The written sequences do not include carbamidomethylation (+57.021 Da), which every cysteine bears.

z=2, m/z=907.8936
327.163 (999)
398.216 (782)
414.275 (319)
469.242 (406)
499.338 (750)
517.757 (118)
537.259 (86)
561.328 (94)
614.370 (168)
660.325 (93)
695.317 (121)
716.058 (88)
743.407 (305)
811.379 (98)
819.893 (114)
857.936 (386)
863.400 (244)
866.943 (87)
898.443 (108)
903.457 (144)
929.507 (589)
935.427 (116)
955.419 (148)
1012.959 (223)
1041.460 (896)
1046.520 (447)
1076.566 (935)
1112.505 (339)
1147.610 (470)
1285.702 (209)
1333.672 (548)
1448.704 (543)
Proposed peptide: unidentified

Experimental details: The sample was prepared from Homo sapiens. Recorded for this sample: strain: HL-60; material: acute myeloid leukaemia cell line cells; health: acute myeloid leukaemia; treatment: cytarabine; dose: 2 µM; time: 2 h; extract: phosphopeptide enrichment (TiO2). The enzyme used for digestion was trypsin. MS instrument: Q Exactive.